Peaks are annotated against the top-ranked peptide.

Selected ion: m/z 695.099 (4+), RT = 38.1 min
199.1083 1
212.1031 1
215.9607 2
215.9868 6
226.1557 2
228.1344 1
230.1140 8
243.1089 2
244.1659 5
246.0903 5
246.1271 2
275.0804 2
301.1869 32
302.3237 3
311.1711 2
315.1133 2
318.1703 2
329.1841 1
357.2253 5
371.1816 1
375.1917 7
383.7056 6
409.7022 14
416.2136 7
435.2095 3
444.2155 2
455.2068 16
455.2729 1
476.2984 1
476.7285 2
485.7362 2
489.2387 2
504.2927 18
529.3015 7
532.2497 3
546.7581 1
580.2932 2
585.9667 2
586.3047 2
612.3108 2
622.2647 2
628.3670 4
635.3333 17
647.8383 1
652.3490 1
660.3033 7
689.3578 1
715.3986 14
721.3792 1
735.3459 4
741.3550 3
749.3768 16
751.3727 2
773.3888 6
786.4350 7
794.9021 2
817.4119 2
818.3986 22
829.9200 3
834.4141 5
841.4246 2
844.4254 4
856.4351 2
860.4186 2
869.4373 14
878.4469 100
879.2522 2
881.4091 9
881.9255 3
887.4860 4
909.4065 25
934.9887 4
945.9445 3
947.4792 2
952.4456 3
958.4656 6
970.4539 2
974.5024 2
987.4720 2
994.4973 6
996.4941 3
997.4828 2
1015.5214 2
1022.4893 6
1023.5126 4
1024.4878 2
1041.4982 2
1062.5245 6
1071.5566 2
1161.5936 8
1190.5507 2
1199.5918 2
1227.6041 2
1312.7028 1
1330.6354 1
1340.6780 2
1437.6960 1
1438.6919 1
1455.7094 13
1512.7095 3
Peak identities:
244.1659 → y(2)+ +PK
301.1869 → y(3)+ +G
416.2136 → y(4)+ +D
529.3015 → y(5)+ +I
628.3670 → y(6)+ +V
715.3986 → y(7)+ +S
786.4350 → y(8)+ +A
887.4860 → y(9)+ +T
829.9200 → y(16)++
878.4469 → y(17)++ +P
585.9667 → y(17)+++
934.9887 → y(18)++ +L
357.2253 → b(3)+ +RSI
504.2927 → b(4)+ +F
635.3333 → b(5)+ +M
318.1703 → b(5)++
749.3768 → b(6)+ +N
375.1917 → b(6)++
909.4065 → b(7)+ +C(+57.02)
455.2068 → b(7)++
1022.4893 → b(8)+ +L
881.9255 → b(15)++
945.9445 → b(16)++ +Q
226.1557 → y(2)-H2O+
869.4373 → y(17)-H2O++
987.4720 → b(17)-H2O++
476.2984 → a(4)+
721.3792 → a(6)+
881.4091 → a(7)+
994.4973 → a(8)+
212.1031 → QT-H2O internal
230.1140 → QT internal
246.0903 → MN internal
275.0804 → NC(+57.02) internal
612.3108 → PATRGE internal
586.3047 → y(17)+++ iso1
Putative peptide: RSIFMNC(+57.02)LPATRGEEQTASVIDGPK
Certainty: very strong
Modified residues: carbamidomethylation on C7 | Calculated monoisotopic mass: 2776.3636 Da | Matched intensity: 64% | Bonds covered: 16 of 24 | Observed mass: 2776.367 Da | Residues the ladder does not order: R1-I3, A10-E15, P24-K25
Another precursor seems to contribute: QNIVSKDEVLNALQDQNR [z=3] - b(2)+ 243.1089, y(4)+ 532.2497, y(5)+ 660.3033, y(6)+ 773.3888, y(7)+ 844.4254, y(8)+ 958.4656, y(9)+ 1071.5566

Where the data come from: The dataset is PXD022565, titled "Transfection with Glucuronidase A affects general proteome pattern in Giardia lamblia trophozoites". Material from Giardia duodenalis assemblage B was analysed. The study tests how stable transfection with a plasmid expressing a foreign gene (E. coli glucuronidase A, GusA, with a puromycin resistance marker) changes the whole proteome of Giardia lamblia WBC6 trophozoites. Untransfected and GusA-transfected trophozoites were compared by label-free shotgun proteomics with three biological replicates each and three repeat injections. The sample: strain: WBC6; material: trophozoites; genotype: wild type (untransfected); medium: modified TYI-S-33. The sample was digested using trypsin. Precursors were fragmented using HCD; instrument: Q Exactive HF.